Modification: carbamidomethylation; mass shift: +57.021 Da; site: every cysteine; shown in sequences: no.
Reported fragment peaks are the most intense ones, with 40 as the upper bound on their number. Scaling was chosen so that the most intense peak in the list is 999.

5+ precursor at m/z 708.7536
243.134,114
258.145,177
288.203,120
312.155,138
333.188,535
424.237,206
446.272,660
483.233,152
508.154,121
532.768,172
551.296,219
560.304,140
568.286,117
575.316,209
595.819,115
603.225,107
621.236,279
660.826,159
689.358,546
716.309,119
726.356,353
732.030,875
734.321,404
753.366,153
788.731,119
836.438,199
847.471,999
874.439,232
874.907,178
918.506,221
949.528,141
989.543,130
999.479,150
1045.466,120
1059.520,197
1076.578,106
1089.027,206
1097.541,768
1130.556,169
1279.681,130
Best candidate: SEMCLILESLGIPVEVHHHEVAGQGQNEIGTR - 0.90
Chemical formula: C150H243N45O50S2; Precursor error: +0.5 ppm; Explained intensity: 60%; Bonds covered: 13 of 31; Protein: Glutamine synthetase (glnA1, Q0K990); Protein's organism: Cupriavidus necator; Residues whose order the peaks leave open: S1-C4, L7-L10, G11-I12, P13-V14, E15-V21, G23-Q24, G25-Q26, G30-R32
Interpreted peaks: y20^3+ = 732.030, y20^2+ = 1097.541, y4 = 446.272, y6 = 689.358, y3 = 333.188, b6 = 734.321, b5 = 621.236, y8 = 874.439, y5 = 575.316, y20-17^2+ = 1089.027, y10 = 1059.520, int SLG = 258.145, y11 = 1130.556, y18^2+ = 999.479, b4 = 508.154, b9-18 = 1045.466, y22^3+ = 788.731, b6-18 = 716.309, int LE = 243.134, b5-18 = 603.225
Probable second peptide in the scan: VAAAAHAPFITSAAPSLFDLR/3 at m/z 709.38, with y2 = 288.203, b9 = 836.438, y7 = 847.471, y8 = 918.506, b10 = 949.528, y9 = 989.543, y10 = 1076.578, b14 = 1279.681

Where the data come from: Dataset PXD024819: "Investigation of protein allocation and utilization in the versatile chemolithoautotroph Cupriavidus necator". organism=Cupriavidus necator H16. Protease: trypsin. Setup: Q Exactive HF, HCD.